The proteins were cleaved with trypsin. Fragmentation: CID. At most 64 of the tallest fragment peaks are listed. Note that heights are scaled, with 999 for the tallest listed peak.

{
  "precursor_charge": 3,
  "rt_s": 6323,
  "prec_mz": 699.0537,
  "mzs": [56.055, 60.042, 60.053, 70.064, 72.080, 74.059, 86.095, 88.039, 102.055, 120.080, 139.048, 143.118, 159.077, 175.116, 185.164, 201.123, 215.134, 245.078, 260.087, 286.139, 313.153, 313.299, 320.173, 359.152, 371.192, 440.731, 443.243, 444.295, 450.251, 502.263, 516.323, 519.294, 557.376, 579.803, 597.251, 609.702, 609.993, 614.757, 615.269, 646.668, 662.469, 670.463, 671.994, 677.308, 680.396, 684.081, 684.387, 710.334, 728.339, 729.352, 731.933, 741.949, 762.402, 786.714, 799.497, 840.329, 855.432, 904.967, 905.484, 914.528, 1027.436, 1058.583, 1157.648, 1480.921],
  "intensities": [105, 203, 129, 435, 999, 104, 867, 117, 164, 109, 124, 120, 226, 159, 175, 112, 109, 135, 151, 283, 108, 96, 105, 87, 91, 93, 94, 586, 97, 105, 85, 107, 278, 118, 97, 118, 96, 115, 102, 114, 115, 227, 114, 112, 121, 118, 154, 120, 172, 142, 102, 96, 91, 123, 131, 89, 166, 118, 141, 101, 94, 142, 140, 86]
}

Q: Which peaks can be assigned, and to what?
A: 70.064 (imm. P), 72.080 (imm. V), 86.095 (imm. L/I), 88.039 (imm. D), 102.055 (a1), 175.116 (y1), 245.078 (b2), 260.087 (internal-SGD), 371.192 (internal-IEQ), 444.295 (y4), 557.376 (y5), 597.251 (b5-H2O), 615.269 (b5), 670.463 (y6), 684.387 (y13++), 710.334 (b6-H2O), 728.339 (b6), 731.933 (y14-H2O++), 799.497 (y7), 914.528 (y8), 1058.583 (y10), 1157.648 (y11)

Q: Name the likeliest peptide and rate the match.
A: EDIEQIPLVSGDELIGIVR
Confidence: 0.99

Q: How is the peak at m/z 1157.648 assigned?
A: The ion at m/z 1157.648 is y11, corresponding to the last 11 residues (VSGDELIGIVR), charge 1+.

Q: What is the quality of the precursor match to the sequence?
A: The theoretical m/z is 699.0476, which gives an error of +8.8 ppm.

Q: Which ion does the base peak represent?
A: The peak at m/z 72.080 is the ion imm. V, which here means the immonium ion of valine.

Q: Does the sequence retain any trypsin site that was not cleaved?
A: None present.